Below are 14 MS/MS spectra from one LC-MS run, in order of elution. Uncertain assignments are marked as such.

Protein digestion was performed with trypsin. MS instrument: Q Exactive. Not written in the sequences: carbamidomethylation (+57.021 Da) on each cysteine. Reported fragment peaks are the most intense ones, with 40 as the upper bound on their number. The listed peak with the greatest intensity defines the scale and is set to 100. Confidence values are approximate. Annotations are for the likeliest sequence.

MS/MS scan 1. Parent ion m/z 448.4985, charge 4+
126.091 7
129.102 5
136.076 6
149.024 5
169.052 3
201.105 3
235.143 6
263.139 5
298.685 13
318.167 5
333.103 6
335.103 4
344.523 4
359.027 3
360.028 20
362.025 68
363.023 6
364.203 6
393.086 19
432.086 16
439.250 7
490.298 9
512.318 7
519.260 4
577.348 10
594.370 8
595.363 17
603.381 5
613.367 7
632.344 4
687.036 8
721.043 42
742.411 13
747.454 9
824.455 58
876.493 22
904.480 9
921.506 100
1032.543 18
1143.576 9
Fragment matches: 298.685 [y5++], 364.203 [y6++ +M], 824.455 [y7 +P], 921.506 [y8 +P], 512.318 [b4], 613.367 [b5 +T], 742.411 [b6 +E], 904.480 [y8-NH3], 1032.543 [y9-NH3]
Potential peptides:
  LRELTEQPPMPARPR (confidence 0.99)
Modifications: none | Backbone bonds with an ion: 7 of 14

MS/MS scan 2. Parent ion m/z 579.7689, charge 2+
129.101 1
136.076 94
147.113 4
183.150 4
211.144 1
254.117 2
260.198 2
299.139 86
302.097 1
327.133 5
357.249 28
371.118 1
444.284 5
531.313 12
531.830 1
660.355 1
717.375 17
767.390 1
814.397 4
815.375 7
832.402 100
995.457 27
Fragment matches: 147.113 [y1 +K], 832.402 [y7], 995.457 [y8 +Y], 327.133 [b2 +YY], 129.101 [y1-H2O], 814.397 [y7-H2O], 815.375 [y7-NH3], 299.139 [a2], 136.076 [imm. Y]
Potential peptides:
  YYKESEDPK (confidence 0.35)

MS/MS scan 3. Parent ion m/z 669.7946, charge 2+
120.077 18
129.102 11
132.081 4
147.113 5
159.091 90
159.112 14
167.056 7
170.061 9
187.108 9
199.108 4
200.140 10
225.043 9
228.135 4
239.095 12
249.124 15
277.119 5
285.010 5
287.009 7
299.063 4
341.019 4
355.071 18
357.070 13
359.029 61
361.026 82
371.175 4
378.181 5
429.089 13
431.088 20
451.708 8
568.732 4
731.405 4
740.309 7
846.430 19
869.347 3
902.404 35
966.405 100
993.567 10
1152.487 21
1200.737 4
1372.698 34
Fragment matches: 147.113 [y1 +K], 378.181 [y3 +CA], 740.309 [y6 +NTM(+15.99)], 869.347 [y7 +E], 966.405 [y8 +P], 1152.487 [y9 +W], 187.108 [b2 +SV], 129.102 [y1-H2O], 200.140 [y2-H2O], 902.404 [y8-CH4SO], 159.112 [a2], 159.091 [imm. W]
Potential peptides:
  SVWPENTM(+15.99)CAK (confidence 0.99)
Modifications: oxidation on M8 | Backbone bonds with an ion: 6 of 10

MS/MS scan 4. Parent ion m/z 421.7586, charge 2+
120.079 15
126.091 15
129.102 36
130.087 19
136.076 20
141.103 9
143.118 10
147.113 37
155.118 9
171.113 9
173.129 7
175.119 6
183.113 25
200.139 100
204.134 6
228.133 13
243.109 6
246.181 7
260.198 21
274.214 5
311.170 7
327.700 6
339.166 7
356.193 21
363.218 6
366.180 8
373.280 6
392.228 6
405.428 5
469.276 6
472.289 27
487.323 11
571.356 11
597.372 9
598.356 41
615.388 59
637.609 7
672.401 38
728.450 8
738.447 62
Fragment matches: 147.113 [y1 +K], 260.198 [y2 +L], 373.280 [y3 +L], 487.323 [y4 +N], 615.388 [y5 +Q], 228.133 [b2 +NI], 356.193 [b3 +Q], 129.102 [y1-H2O], 130.087 [y1-NH3], 598.356 [y5-NH3], 339.166 [b3-NH3], 200.139 [a2], 243.109 [int(QN)], 469.276 [int(IQNL)]
Potential peptides:
  NIQNLLK (confidence 0.85)
Modifications: none | Backbone bonds with an ion: 5 of 6

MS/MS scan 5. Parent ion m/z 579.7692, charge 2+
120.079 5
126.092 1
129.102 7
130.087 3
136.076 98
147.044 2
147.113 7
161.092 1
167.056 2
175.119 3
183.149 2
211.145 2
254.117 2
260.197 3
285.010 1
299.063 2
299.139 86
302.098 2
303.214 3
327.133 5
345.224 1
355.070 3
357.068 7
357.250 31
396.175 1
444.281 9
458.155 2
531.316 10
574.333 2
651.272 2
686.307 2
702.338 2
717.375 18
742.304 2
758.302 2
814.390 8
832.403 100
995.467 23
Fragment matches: 147.113 [y1 +K], 832.403 [y7], 995.467 [y8 +Y], 327.133 [b2 +YY], 129.102 [y1-H2O], 130.087 [y1-NH3], 686.307 [y6-H2O], 814.390 [y7-H2O], 299.139 [a2], 136.076 [imm. Y]
Potential peptides:
  YYKESEDPK (confidence 0.35)

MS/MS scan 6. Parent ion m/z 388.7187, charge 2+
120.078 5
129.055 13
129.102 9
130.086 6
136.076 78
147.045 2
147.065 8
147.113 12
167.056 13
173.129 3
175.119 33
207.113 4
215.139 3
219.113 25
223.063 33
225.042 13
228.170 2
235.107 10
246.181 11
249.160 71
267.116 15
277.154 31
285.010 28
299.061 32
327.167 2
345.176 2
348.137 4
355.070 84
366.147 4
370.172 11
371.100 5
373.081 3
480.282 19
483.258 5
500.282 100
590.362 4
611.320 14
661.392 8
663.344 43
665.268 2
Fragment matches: no ion series assigned
Potential peptides: unidentified

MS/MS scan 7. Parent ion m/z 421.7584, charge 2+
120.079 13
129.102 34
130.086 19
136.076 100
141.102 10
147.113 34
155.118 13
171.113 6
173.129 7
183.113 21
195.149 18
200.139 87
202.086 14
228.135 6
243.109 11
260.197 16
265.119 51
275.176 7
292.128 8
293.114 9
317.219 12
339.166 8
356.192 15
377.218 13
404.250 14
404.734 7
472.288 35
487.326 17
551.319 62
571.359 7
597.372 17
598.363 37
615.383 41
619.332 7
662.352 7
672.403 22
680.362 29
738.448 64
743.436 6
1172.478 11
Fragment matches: 147.113 [y1 +K], 260.197 [y2 +L], 487.326 [y4 +NL], 615.383 [y5 +Q], 228.135 [b2 +NI], 356.192 [b3 +Q], 129.102 [y1-H2O], 130.086 [y1-NH3], 598.363 [y5-NH3], 339.166 [b3-NH3], 200.139 [a2]
Potential peptides:
  NIQNLLK (confidence 0.55)
Probable second peptide in the scan: YEFSGLK [z=2] - 293.114 [b2], 317.219 [y3], 404.250 [y4], 551.319 [y5], 680.362 [y6]

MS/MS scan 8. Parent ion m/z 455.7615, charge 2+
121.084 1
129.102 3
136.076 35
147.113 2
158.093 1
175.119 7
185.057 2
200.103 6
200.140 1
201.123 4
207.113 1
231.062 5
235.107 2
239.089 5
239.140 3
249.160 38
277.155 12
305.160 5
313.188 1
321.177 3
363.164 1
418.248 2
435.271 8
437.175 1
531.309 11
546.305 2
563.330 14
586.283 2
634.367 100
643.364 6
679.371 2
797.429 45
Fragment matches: 175.119 [y1 +R], 435.271 [y3 +IF], 563.330 [y4 +Q], 634.367 [y5 +A], 797.429 [y6 +Y], 277.155 [b2 +IY], 158.093 [y1-NH3], 305.160 [y2-NH3], 418.248 [y3-NH3], 546.305 [y4-NH3], 249.160 [a2], 200.103 [int(AQ)], 207.113 [int(YA-CO)], 235.107 [int(YA)], 313.188 [int(AQI)], 363.164 [int(YAQ)], 136.076 [imm. Y]
Potential peptides:
  IYAQIFR (confidence 0.99)
Modifications: none | Backbone bonds with an ion: 5 of 6

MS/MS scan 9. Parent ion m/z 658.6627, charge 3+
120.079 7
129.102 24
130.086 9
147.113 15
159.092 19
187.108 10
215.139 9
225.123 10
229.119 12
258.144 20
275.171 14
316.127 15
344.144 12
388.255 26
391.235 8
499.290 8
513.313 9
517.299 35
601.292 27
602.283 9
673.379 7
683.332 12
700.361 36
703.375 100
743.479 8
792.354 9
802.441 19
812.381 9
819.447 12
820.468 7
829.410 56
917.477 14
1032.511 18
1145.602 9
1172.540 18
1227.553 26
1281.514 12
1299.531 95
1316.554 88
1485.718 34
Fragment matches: 147.113 [y1 +K], 275.171 [y2 +Q], 388.255 [y3 +L], 517.299 [y4 +E], 703.375 [y5 +W], 802.441 [y6 +V], 917.477 [y7 +D], 1032.511 [y8 +D], 1145.602 [y9 +L], 601.292 [b6], 700.361 [b7 +V], 829.410 [b8 +E], 1172.540 [b11 +LDD], 129.102 [y1-H2O], 130.086 [y1-NH3], 258.144 [y2-NH3], 499.290 [y4-H2O], 683.332 [b7-NH3], 812.381 [b8-NH3], 229.119 [int(VE)], 316.127 [int(WE)], 344.144 [int(LDD)], 159.092 [imm. W]
Potential peptides:
  KAENTGVELDDVWELQK (confidence 0.99)
Modifications: none | Backbone bonds with an ion: 11 of 16

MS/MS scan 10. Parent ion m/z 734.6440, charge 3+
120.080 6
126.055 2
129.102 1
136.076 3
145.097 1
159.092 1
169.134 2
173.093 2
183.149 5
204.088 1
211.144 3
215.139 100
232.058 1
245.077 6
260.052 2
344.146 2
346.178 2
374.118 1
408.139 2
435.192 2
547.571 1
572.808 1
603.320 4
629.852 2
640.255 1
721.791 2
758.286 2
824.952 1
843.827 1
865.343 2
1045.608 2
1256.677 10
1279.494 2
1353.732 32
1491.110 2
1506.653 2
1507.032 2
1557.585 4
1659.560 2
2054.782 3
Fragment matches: 215.139 [y2 +PV], 346.178 [y3 +M], 173.093 [b2 +AT], 435.192 [b4 +FD], 1279.494 [b11], 640.255 [b11++], 721.791 [b12++ +Y], 1557.585 [b13 +D], 843.827 [b14++ +E], 145.097 [a2], 245.077 [int(DE)], 344.146 [int(DEV)], 374.118 [int(DEE)], 408.139 [int(DEY)], 120.080 [imm. F], 136.076 [imm. Y]
Potential peptides:
  ATFDEEEGRDEYDEVAMPV (confidence 0.90)
Modifications: none | Backbone bonds with an ion: 8 of 18

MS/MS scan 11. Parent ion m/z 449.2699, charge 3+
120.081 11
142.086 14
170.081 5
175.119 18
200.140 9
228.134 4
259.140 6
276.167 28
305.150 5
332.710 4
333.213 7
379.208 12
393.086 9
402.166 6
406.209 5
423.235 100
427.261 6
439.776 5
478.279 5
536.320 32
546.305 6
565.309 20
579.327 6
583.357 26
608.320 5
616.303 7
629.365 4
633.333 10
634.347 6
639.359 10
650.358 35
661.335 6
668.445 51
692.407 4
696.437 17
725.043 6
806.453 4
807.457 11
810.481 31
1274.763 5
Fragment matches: 536.320 [y4], 332.710 [y5++ +K], 1274.763 [y11], 810.481 [b8], 629.365 [y11-NH3++], 120.081 [imm. F]
Potential peptides:
  ANVGLNLKFNKK (confidence 0.55)
  SPLAALGLSLFTR (confidence 0.20)
The evidence is split between these peptides.

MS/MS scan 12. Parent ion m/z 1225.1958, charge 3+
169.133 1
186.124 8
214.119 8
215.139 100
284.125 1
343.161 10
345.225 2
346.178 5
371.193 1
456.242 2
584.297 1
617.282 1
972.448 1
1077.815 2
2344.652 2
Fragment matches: 215.139 [y2 +PV], 346.178 [y3 +M], 214.119 [b2 +NV], 343.161 [b3 +E], 456.242 [b4 +L], 584.297 [b5 +Q], 972.448 [b8 +CLD], 186.124 [a2], 371.193 [int(ELQ)]
Potential peptides:
  NVELQCLDADDAKATFDEEEGRDEYDEVAMPV (confidence 0.60)

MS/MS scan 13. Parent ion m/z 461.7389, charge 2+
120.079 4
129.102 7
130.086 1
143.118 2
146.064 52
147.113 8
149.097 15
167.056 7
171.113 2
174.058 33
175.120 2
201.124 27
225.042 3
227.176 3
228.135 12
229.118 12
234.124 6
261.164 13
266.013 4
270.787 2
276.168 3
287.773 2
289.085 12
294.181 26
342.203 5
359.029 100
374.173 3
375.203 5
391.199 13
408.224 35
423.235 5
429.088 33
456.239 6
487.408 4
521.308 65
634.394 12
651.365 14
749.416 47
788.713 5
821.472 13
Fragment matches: 147.113 [y1 +K], 294.181 [y2 +F], 634.394 [y5 +QLV], 749.416 [y6 +D], 174.058 [b1 +(+42.01)-M], 289.085 [b2 +D], 129.102 [y1-H2O], 130.086 [y1-NH3], 276.168 [y2-H2O], 146.064 [a1], 120.079 [imm. F]
Potential peptides:
  (+42.01)-MDQLVFK (confidence 0.50)

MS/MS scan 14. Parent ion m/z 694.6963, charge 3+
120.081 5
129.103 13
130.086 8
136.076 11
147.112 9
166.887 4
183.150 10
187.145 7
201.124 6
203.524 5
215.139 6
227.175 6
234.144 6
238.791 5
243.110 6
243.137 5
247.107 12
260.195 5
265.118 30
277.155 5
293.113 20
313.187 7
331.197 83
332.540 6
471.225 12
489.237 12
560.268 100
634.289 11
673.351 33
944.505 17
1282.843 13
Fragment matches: 147.112 [y1 +K], 234.144 [y2 +S], 331.197 [y3 +P], 560.268 [y6 +GGD], 673.351 [y7 +L], 944.505 [y10 +GTL], 293.113 [b2 +EY], 129.103 [y1-H2O], 130.086 [y1-NH3], 313.187 [y3-H2O], 489.237 [b4-H2O], 265.118 [a2], 187.145 [int(LT-CO)], 215.139 [int(LT)], 227.175 [int(LL)], 243.110 [int(NQ)], 277.155 [int(YL)], 136.076 [imm. Y]
Potential peptides:
  EYLTYLNQLGTLLGGDPSK (confidence 0.90)
Modifications: none | Backbone bonds with an ion: 7 of 18